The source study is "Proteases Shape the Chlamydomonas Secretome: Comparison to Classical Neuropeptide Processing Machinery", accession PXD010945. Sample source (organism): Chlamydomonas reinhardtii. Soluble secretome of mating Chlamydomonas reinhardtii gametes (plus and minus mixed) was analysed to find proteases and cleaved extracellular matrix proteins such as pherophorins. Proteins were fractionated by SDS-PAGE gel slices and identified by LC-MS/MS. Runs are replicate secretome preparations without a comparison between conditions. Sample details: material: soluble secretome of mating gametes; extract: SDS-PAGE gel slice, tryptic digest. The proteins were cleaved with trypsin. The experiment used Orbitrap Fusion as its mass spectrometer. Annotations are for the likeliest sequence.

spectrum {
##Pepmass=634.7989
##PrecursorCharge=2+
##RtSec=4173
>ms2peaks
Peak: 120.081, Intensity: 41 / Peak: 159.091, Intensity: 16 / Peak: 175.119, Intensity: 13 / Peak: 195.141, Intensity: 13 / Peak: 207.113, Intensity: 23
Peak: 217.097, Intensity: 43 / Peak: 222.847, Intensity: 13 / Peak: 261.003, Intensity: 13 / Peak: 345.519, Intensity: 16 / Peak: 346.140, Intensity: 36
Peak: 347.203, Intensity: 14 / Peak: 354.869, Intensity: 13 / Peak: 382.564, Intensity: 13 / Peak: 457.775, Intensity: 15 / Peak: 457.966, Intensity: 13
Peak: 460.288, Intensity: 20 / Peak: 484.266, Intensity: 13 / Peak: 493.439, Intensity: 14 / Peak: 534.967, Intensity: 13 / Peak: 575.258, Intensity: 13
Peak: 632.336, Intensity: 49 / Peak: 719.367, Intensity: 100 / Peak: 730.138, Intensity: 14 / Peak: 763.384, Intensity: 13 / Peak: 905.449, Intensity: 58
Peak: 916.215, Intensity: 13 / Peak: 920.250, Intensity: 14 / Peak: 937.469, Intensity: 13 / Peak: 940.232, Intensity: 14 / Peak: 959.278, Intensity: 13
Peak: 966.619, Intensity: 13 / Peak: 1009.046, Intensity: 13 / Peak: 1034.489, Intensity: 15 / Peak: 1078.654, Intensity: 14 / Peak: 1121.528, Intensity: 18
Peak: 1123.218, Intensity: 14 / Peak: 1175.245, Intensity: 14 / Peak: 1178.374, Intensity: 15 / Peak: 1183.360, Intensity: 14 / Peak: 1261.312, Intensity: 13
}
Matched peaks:
m/z 120.081: imm. F
m/z 159.091: imm. W
m/z 175.119: y1
m/z 207.113: a2
m/z 217.097: b2-H2O
m/z 346.140: b3-H2O
m/z 347.203: y3
m/z 460.288: y4
m/z 632.336: y6
m/z 719.367: y7
m/z 905.449: y8
m/z 1034.489: y9
m/z 1121.528: y10
Assignment: FSEWSGDITAR
Certainty: 99%
Modified residues: none
Chemical formula: C56H81N15O19
Bonds covered: 8 of 10
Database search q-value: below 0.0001
From protein: Peptidyl-prolyl cis-trans isomerase (CHLRE_07g350400v5, A0A2K3DL91)
Protein positions: 154-164
Species: Chlamydomonas reinhardtii
Observed mass: 1267.583 Da
Residues whose order the peaks leave open: G6-D7, T9-A10